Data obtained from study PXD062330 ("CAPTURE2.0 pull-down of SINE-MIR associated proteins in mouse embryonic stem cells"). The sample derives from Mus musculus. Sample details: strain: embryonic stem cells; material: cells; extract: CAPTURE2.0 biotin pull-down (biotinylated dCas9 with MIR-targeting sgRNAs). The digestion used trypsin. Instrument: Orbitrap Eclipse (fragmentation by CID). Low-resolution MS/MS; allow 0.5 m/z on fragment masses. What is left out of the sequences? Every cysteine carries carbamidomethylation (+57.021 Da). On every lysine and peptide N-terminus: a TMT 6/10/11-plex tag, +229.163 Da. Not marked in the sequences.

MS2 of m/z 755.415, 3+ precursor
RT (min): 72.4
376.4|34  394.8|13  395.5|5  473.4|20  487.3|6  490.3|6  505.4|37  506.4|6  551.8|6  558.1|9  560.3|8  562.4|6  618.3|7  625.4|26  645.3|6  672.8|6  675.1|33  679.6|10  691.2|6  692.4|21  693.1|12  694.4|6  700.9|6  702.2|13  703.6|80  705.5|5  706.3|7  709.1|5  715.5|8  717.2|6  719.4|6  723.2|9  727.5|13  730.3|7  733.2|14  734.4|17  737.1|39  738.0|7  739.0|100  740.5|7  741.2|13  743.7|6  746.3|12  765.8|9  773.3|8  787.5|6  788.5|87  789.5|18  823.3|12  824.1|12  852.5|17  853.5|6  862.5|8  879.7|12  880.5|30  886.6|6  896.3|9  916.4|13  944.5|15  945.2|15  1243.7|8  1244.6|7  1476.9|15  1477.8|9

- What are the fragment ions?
  y_1 +K: 376.4
y_2 +P: 473.4
y_3 +S: 560.3
y_5 +PM: 788.5
y_5(2+): 394.8
y_12(2+): 746.3
b_5: 645.3
b_7 +QL: 886.6
b_10(2+) +SFE: 625.4
b_11(2+) +V: 675.1
b_12(2+) +G: 703.6
b_13 +A: 1476.9
b_13(2+): 739.0
b_14(2+) +P: 787.5
b_17(2+) +MSP: 945.2
b_9-18(2+): 551.8
b_12-18(2+): 694.4
y_5+i: 789.5
b_13+i: 1477.8

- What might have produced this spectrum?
  GSALSQLSFEVGAPMSPK, 0.99